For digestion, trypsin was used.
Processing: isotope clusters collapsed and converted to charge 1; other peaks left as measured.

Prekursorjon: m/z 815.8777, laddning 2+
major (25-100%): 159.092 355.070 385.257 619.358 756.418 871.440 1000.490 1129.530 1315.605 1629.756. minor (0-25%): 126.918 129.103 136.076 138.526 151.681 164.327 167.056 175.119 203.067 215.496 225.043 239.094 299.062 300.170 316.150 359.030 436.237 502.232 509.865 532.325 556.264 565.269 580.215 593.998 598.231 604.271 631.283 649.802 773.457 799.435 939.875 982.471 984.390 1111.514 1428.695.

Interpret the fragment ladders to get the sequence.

Given a precursor m/z of 815.8777 and a charge of 2+, the neutral mass equals 1629.741 Da.

y ladder, starting at 19.018 for water plus a proton, read from the C-terminus:
y1 175.119: +156.101 = R
y3 385.257: +210.138 = a gap that may be L/I + P (this step gives no order)
y4 532.325: +147.068 = F
y5 619.358: +87.033 = S
y6 756.418: +137.060 = H
y7 871.440: +115.022 = D
y8 1000.490: +129.050 = E
y9 1129.530: +129.040 = E
y10 1315.605: +186.075 = W
y11 1428.695: +113.090 = L/I
End of the y ladder to MH+: 202.05 = a gap that may be D + S (this step gives no order)

b series, read from the N-terminus, starting from a proton (1.007):
b2 203.067: +202.060 = a gap that may be A + M, or D + S (this step gives no order)
b3 316.150: +113.083 = L/I
b4 502.232: +186.082 = W

So far the sequence reads (202.060 Da)LWEEDHSF(210.138 Da)R, with masses in place of the unread parts. Any L could be I.

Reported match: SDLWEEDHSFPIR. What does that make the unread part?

SD weighs 202.059, for the gap of 202.060.
PI weighs 210.137, for the gap of 210.138.
Its calculated mass is 1629.742 Da, and the precursor gives 1629.741.

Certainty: 99%
Identified fragments: y1 175.119, y3 385.257, y4 532.325, y5 619.358, y6 756.418, y7 871.440, y8 1000.490, y9 1129.530, y9++ 565.269, y10 1315.605, y11 1428.695, b2 203.067, b3 316.150, b4 502.232, y8-H2O 982.471, y9-H2O 1111.514, y9-H2O++ 556.264, y10-NH3++ 649.802, internal-LW 300.170, W immonium 159.092